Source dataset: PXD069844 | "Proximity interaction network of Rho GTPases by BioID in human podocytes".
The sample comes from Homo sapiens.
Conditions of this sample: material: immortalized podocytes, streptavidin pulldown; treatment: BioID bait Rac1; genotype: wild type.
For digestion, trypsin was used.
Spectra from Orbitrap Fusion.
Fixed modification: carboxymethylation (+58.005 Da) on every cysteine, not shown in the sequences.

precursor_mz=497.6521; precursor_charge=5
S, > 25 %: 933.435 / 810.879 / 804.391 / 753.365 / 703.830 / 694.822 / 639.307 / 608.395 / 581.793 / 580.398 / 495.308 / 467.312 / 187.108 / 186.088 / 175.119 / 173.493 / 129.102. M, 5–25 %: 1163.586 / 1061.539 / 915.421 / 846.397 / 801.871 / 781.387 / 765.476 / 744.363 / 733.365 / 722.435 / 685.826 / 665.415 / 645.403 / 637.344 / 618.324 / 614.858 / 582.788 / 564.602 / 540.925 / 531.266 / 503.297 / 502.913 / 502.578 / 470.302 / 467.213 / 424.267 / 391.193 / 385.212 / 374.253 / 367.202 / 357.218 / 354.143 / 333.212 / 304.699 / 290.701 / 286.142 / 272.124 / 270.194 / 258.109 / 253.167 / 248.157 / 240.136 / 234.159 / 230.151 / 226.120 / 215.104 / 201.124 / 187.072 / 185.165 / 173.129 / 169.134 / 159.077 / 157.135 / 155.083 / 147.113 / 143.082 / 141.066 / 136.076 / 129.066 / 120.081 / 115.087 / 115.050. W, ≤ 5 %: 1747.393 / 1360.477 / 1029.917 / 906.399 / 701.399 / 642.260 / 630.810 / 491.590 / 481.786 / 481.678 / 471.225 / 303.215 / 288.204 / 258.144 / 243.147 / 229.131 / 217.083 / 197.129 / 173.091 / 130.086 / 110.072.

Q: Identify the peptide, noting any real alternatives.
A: LRPGALGGAADVEDTKEGEDEAKR
Match confidence: 99%
Alternative assignments: none in contention

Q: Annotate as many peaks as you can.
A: 115.050 (int GG); 115.087 (int AA-CO); 129.066 (int GA); 143.082 (int AA); 155.083 (int PG); 159.077 (int AD-CO); 175.119 (y1); 186.088 (int GGA); 187.072 (int AD); 187.108 (int DV-CO); 215.104 (int DV); 217.083 (int DT); 226.120 (int PGA); 230.151 (int TK); 243.147 (y4-H2O^2+); 248.157 (b5^2+); 253.167 (b2-NH3); 258.109 (int AAD); 270.194 (b2); 286.142 (int ADV); 303.215 (y2); 304.699 (b6^2+); 333.212 (b7^2+); 374.253 (y3); 424.267 (b4); 467.312 (a5); 495.308 (b5); 502.578 (y13^3+); 502.913 (y13^3+ 13C); 503.297 (y4); 531.266 (y9^2+); 540.925 (y14^3+); 564.602 (y15^3+); 580.398 (a6); 581.793 (y10^2+); 608.395 (b6); 618.324 (y5); 639.307 (y11^2+); 665.415 (b7); 694.822 (y12-H2O^2+); 703.830 (y12^2+); 722.435 (b8); 744.363 (y13-H2O^2+); 753.365 (y13^2+); 801.871 (y14-H2O^2+); 804.391 (y7); 810.879 (y14^2+); 846.397 (y15^2+); 915.421 (y8-H2O); 933.435 (y8); 1061.539 (y9)

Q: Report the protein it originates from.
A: 1-phosphatidylinositol 4,5-bisphosphate phosphodiesterase beta-3 (PLCB3, Q01970), residues 1007 to 1030.

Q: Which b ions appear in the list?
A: b2, b4, b5, b6, b7 and b8.

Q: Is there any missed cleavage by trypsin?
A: Total missed: 2 (after K16 and K23).